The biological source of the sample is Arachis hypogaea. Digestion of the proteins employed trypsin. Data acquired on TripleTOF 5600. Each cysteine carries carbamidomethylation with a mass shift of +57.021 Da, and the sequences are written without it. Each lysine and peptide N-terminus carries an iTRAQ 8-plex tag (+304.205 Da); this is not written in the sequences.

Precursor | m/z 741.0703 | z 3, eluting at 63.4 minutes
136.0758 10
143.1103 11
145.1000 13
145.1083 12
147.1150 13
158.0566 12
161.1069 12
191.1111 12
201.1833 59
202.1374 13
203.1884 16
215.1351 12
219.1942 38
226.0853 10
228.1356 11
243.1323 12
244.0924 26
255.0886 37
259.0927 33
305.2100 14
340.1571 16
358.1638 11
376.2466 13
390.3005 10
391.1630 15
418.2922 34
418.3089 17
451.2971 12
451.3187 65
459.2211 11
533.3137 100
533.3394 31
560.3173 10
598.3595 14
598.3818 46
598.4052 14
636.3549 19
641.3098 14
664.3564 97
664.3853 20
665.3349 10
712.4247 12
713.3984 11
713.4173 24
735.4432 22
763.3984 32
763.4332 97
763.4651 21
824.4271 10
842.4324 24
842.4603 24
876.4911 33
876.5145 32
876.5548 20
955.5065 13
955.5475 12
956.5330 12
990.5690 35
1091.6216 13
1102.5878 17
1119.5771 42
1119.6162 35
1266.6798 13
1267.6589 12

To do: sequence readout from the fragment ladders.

The precursor m/z of 741.0703 at charge 3+ translates to a neutral mass of 2220.189 Da.

y ions in order from the C-terminus, measured from water plus a proton (19.018):
y1 451.3187: +432.3009 = K(+304.21)
y2 598.3818: +147.0631 = F
y3 713.4173: +115.0355 = D
y4 842.4603: +129.0430 = E
y5 955.5475: +113.0872 = L/I
End of the y ladder to MH+: 1265.65 = a stretch of undetermined residues

b ladder from the N-terminus, baseline proton = 1.007:
b1 418.2922: +417.2849 = L/I with the terminal +304.21
b2 533.3137: +115.0215 = D
b3 664.3564: +131.0427 = M
b4 763.4332: +99.0768 = V
b5 876.5145: +113.0813 = L/I
b6 990.5690: +114.0545 = N
b7 1119.6162: +129.0472 = E
b8 1266.6798: +147.0636 = F

The matched sequence, IDMVLNEFLEDFK, has a theoretical mass of 2220.196 Da. The ladders do not distinguish L from I.

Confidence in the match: firm
Peak labels:
228.1356,LN internal
243.1323,LE internal
244.0924,NE internal
358.1638,LED internal
390.3005,a_1+
391.1630,NEF internal
418.2922,b_1+
451.3187,y_1+
533.3137,b_2+
598.3818,y_2+
664.3564,b_3+
713.4173,y_3+
735.4432,a_4+
763.4332,b_4+
842.4603,y_4+
876.5145,b_5+
955.5475,y_5+
990.5690,b_6+
1102.5878,y_6+
1119.6162,b_7+
1266.6798,b_8+